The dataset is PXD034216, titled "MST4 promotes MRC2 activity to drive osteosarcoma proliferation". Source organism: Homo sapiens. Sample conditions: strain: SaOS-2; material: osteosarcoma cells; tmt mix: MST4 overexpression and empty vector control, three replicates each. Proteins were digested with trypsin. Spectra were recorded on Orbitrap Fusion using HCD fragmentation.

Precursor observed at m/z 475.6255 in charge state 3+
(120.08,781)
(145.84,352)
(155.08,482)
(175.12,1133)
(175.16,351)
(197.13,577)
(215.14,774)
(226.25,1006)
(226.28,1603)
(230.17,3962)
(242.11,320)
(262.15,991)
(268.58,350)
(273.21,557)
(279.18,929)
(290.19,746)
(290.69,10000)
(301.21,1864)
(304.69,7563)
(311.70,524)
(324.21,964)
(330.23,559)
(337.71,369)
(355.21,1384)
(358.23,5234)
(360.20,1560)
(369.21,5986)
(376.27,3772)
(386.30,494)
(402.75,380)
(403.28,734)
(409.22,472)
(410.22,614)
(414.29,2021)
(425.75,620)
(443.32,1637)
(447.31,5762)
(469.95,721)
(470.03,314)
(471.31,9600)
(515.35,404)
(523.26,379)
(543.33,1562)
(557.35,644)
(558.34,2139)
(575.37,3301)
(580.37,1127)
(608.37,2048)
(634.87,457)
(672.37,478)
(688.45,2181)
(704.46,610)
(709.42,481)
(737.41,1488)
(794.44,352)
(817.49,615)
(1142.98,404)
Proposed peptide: [+229.1629]-QLHELQAK[+229.1629] [99%]
PTMs: a TMT 6/10/11-plex tag on the N-terminus and a TMT 6/10/11-plex tag on K8
Chemical formula: C58[13C]8H111N15[15N]2O17
Cleavages seen: 7 of 7
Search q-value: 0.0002
Protein: PHD finger protein 21A (PHF21A, Q96BD5)
Protein positions: 36-43
Interpreted peaks: 230.17 = intact tag | 304.69 = b3 2+ | 330.23 = a1 | 358.23 = b1 | 360.20 = b4-H2O 2+ | 369.21 = b4 2+ | 376.27 = y1 | 425.75 = b5 2+ | 443.32 = a2 | 447.31 = y2 | 469.95 = prec-NH3 3+ | 471.31 = b2 | 558.34 = y3-NH3 | 575.37 = y3 | 580.37 = a3 | 608.37 = b3 | 688.45 = y4 | 709.42 = a4 | 737.41 = b4 | 817.49 = y5